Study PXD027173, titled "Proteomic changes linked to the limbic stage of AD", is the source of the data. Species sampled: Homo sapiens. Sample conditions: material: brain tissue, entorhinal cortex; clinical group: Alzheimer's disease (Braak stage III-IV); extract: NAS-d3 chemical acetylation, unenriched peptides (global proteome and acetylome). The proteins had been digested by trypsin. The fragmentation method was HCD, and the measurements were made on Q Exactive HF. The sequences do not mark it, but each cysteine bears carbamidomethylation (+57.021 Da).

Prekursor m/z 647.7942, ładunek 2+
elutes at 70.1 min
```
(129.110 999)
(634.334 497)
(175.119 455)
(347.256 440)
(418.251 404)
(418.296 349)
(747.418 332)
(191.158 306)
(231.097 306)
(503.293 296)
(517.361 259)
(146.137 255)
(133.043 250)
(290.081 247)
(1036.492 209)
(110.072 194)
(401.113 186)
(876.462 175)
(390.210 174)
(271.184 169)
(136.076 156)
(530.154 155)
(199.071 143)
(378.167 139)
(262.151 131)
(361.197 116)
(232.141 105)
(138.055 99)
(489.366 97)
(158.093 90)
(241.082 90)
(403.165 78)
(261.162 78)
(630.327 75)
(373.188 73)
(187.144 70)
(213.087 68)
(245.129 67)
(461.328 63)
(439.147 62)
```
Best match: EECELMLQSR [almost certain, 99%]
Mods: only the fixed ones | Theoretical neutral mass: 1293.5693 Da | Precursor mass error: +3.5 ppm | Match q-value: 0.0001 | Protein: Centrosomal protein of 170 kDa protein B (CEP170B, Q9Y4F5) | Protein positions: 28-37 | Measured neutral mass: 1293.574 Da | Residues whose order the peaks leave open: none
Peak identities: 133.04: imm. C(cam), 158.09: y1-NH3+, 175.12: y1+, 231.10: a2+, 241.08: b2-H2O+, 262.15: y2+, 373.19: int(MLQ), 390.21: y3+, 401.11: b3-H2O+, 403.17: int(CEL), 503.29: y4+, 530.15: b4-H2O+, 634.33: y5+, 747.42: y6+, 876.46: y7+, 1036.49: y8+